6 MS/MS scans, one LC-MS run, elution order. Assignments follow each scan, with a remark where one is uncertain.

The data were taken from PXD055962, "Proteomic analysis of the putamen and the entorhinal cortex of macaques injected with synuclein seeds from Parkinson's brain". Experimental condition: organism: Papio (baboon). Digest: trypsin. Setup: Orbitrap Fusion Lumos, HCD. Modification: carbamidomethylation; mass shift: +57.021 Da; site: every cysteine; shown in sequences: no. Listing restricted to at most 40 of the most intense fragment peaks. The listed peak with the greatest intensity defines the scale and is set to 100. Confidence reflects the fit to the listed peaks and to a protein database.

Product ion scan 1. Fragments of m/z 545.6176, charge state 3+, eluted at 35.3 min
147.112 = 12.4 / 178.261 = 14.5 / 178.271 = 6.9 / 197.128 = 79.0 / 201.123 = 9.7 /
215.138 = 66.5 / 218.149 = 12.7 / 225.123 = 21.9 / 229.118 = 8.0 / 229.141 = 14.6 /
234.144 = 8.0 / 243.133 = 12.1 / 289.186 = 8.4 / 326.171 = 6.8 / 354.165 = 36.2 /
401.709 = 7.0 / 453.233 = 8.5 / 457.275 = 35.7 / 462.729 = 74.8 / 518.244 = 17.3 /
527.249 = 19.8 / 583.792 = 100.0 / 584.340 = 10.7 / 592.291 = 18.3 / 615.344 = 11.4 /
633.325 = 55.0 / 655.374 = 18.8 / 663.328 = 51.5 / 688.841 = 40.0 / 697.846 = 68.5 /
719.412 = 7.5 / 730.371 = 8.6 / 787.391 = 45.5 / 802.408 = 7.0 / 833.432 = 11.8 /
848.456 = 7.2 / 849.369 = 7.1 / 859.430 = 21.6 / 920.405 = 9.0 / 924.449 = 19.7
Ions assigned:
- y1 +K, 147.11
- y2 +S, 234.14
- y6, 592.29
- y7 +A, 663.33
- y9 +GI, 833.43
- b6, 584.34
- b7 +A, 655.37
- b8 +M[Oxidation], 802.41
- b8++, 401.71
- b9 +G, 859.43
- y5-NH3, 518.24
Assignment: KADIGVAM[Oxidation]GIAGSDVSK
Confidence: firm
Monoisotopic mass: 1633.8345 Da | Error: -2.2 ppm | Backbone bonds with an ion: 8 of 16

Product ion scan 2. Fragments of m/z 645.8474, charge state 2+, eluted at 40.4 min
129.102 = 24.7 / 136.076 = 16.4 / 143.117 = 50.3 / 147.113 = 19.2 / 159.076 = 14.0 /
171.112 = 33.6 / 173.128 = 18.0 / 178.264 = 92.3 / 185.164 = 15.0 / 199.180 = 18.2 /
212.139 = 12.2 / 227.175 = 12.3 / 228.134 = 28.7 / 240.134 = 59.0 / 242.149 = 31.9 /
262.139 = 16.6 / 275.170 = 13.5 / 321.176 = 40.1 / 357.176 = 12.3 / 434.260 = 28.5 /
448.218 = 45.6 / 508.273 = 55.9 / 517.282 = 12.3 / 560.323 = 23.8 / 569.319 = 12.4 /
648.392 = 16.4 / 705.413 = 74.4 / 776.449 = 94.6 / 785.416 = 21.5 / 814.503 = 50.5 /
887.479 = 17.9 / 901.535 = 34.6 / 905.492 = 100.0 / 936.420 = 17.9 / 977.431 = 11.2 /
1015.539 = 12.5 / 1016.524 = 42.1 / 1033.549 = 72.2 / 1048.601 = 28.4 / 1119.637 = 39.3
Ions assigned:
- y1 +K, 147.11
- y3 +SS, 321.18
- y4 +L, 434.26
- y6 +TL, 648.39
- y7 +G, 705.41
- y8 +A, 776.45
- y9 +E, 905.49
- y10 +Q, 1033.55
- y10++, 517.28
- b2 +GT, 159.08
- y1-H2O, 129.10
- y9-H2O, 887.48
- y10-H2O, 1015.54
- y10-NH3, 1016.52
- y10-H2O++, 508.27
- b3-H2O, 240.13
- int(LL-CO), 199.18
- int(LL), 227.18
- int(VQ), 228.13
- int(VQE), 357.18
Assignment: GTVQEAGTLLSSK
Confidence: firm
Monoisotopic mass: 1289.6827 Da | Error: -1.9 ppm | Backbone bonds with an ion: 9 of 12

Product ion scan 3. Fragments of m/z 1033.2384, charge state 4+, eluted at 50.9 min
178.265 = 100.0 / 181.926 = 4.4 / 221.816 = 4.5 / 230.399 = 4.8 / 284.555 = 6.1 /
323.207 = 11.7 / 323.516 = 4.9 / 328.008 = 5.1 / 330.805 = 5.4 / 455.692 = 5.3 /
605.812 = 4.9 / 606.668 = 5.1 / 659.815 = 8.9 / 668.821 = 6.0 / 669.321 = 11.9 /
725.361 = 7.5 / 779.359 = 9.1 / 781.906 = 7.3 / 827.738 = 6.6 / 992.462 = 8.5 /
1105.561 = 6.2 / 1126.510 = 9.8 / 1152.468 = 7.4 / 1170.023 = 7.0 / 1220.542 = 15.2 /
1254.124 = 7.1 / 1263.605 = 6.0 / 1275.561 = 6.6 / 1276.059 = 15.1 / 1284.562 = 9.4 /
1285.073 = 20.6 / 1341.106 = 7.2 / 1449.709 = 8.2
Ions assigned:
- y7, 779.36
- y10 +DEE, 1152.47
- y19++, 1126.51
- y20++ +S, 1170.02
- y21++ +T, 1220.54
- y22++ +Q, 1284.56
- y23++ +I, 1341.11
- b13++, 668.82
- b14 +I, 1449.71
- b14++, 725.36
- b15++ +I, 781.91
- y22-H2O++, 1275.56
- y22-NH3++, 1276.06
- b13-H2O++, 659.82
- int(KPP), 323.21
- y22++ iso1, 1285.07
Assignment: ESKPPKPADEEAGIIQTSTEHIFSEQKDEEPTTDMSK
Confidence: tentative

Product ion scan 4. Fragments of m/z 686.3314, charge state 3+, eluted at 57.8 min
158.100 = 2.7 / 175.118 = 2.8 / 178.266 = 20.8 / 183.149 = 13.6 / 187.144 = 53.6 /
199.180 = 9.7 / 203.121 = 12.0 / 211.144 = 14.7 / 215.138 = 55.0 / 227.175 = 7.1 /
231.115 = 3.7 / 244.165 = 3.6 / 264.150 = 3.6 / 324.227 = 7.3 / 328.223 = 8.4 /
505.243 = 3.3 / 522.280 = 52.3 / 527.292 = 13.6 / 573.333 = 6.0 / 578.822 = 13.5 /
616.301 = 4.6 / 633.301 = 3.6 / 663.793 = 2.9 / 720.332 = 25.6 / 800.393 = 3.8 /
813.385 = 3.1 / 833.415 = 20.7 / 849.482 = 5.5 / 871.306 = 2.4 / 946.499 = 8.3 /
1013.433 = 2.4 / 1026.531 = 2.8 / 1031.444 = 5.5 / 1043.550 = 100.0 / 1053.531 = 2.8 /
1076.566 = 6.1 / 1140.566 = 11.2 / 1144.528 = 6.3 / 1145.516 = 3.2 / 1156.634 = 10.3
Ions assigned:
- y1 +R, 175.12
- y5, 527.29
- y5++, 264.15
Assignment: GPEPESVIGYSGEDLPSAPR
Confidence: tentative
Probably co-isolated: TIIPLISQCTPK, 2+, precursor 685.89. Ions: b2 215.14, y2 244.17, b3 328.22, y4 505.24, y5 633.30, y6 720.33, y7 833.42, y8 946.50, y9 1043.55, y10 1156.63

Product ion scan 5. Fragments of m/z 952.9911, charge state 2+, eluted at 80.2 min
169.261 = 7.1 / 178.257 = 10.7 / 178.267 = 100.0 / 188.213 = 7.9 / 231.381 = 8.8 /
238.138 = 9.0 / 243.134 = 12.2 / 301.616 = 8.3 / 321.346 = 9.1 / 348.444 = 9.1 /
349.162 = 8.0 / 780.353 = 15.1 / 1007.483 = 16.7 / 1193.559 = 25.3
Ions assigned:
- y7, 780.35
- y9 +NL, 1007.48
- y10 +W, 1193.56
- b2 +EL, 243.13
Assignment: ELVTGVLWNLSSCDALK
Confidence: good
Monoisotopic mass: 1903.9713 Da | Error: -1.9 ppm | Backbone bonds with an ion: 4 of 16

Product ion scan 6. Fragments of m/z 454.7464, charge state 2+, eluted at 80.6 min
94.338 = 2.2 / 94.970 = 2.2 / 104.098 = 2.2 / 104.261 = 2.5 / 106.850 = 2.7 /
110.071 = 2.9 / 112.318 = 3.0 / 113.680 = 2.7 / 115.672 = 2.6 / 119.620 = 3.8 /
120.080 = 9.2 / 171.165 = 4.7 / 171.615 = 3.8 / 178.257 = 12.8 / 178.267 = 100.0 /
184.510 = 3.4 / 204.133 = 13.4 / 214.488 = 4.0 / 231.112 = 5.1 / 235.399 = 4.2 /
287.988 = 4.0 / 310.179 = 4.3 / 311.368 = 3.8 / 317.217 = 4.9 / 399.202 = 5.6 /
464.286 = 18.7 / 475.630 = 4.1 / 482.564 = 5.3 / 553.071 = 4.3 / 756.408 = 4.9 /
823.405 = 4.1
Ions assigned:
- y2 +GK, 204.13
- y3 +L, 317.22
- y4 +F, 464.29
- a2, 231.11
- immonium F, 120.08
Assignment: [Gln->pyro-Glu]-QFSVFLGK
Confidence: good
Monoisotopic mass: 907.4804 Da | Error: -2.3 ppm | Backbone bonds with an ion: 3 of 7